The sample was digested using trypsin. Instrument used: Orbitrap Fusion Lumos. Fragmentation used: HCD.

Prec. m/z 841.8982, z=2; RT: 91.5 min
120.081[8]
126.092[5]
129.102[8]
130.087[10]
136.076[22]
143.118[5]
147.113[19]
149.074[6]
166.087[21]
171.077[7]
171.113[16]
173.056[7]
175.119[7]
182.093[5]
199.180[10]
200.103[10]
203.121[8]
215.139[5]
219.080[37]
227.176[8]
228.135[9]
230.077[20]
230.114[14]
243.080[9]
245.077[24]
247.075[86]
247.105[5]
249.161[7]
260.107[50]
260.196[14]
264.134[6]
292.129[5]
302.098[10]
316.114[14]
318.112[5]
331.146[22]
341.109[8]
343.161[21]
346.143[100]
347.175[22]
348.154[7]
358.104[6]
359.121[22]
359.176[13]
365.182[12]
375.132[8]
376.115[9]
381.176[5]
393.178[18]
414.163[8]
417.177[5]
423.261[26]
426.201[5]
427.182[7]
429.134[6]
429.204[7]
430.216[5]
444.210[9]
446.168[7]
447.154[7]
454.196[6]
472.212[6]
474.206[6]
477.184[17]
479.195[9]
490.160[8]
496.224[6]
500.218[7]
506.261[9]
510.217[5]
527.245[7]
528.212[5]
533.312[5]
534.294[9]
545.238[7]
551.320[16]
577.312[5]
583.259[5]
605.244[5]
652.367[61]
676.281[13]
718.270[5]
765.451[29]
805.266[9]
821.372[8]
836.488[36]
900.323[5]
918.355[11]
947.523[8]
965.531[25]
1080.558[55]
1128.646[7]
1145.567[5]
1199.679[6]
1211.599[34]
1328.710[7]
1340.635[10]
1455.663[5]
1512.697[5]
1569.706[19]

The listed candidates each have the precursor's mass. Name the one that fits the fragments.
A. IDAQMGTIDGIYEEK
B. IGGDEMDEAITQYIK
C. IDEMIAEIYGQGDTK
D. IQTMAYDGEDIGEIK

B, sequence IGGDEMDEAITQYIK. In terms of matched b and y ions, the counts are 2 for A, 19 for B, 2 for C and 3 for D.

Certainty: 99%
What each peak is:
- 147.113: y1
- 260.196: y2
- 423.261: y3
- 551.320: y4
- 652.367: y5
- 765.451: y6
- 836.488: y7
- 965.531: y8
- 1080.558: y9
- 1211.599: y10
- 1340.635: y11
- 1455.663: y12
- 1512.697: y13
- 1569.706: y14
- 171.113: b2
- 228.135: b3
- 343.161: b4
- 718.270: b7
- 918.355: b9
- 129.102: y1-H2O
- 130.087: y1-NH3
- 533.312: y4-H2O
- 534.294: y4-NH3
- 947.523: y8-H2O
- 454.196: b5-H2O
- 143.118: a2
- 230.077: int GGD
- 302.098: int GDE
- 316.114: int DEA
- 358.104: int DEM-H2O
- 359.121: int GGDE
- 376.115: int DEM
- 393.178: int TQY
- 447.154: int MDEA
- 506.261: int ITQY
- 136.076: immonium Y